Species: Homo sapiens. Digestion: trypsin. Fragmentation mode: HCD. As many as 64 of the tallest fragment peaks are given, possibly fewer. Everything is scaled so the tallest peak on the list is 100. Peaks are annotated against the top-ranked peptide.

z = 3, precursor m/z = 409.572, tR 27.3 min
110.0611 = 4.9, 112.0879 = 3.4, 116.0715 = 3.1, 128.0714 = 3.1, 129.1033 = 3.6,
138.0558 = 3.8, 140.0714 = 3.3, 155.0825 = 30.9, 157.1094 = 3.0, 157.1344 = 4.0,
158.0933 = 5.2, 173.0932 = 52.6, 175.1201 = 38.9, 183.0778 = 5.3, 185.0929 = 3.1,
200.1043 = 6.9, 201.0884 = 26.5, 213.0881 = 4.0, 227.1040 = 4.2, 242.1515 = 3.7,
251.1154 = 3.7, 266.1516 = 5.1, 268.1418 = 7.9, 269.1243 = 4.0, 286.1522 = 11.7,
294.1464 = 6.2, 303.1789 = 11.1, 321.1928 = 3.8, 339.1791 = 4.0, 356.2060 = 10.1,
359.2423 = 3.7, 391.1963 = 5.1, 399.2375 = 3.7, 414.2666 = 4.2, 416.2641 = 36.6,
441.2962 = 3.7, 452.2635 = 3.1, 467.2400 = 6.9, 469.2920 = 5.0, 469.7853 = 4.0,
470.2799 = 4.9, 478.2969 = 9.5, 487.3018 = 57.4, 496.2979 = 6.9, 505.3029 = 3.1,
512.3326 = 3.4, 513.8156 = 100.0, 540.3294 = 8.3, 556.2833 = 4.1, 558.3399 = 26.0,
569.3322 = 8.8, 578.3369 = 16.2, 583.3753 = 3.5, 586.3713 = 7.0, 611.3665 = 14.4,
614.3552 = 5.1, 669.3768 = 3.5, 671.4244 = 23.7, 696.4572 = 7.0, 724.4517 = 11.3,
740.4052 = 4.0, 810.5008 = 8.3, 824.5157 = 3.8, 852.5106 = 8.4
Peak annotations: 175.1201: y1 +R, 303.1789: y2 +Q, 416.2641: y3 +I, 487.3018: y4 +A, 558.3399: y5 +A, 671.4244: y6 +L, 414.2666: y7^2 +R, 478.2969: y8^2 +Q, 513.8156: y9^2 +A, 578.3369: y10^2 +E, 201.0884: b2 +AE, 556.2833: b5 +AQR, 669.3768: b6 +L, 740.4052: b7 +A, 157.1094: y1-H2O, 158.0933: y1-NH3, 286.1522: y2-NH3, 399.2375: y3-NH3, 469.2920: y4-H2O, 470.2799: y4-NH3, 810.5008: y7-NH3, 469.7853: y8-NH3^2, 505.3029: y9-NH3^2, 569.3322: y10-H2O^2, 183.0778: b2-H2O, 173.0932: a2, 200.1043: int(AQ), 242.1515: int(IQ), 356.2060: int(AQR), 112.0879: imm(R-NH3)
First choice: AEAQRLAAIQR, 99%
Chemical formula: C51H91N19O16
Intensity explained: 71%
Bond coverage: 10 of 10
From protein: Guanylate-binding protein 5 (GBP5, Q96PP8)
Precursor neutral mass: 1225.694 Da
Residues whose order the peaks leave open: none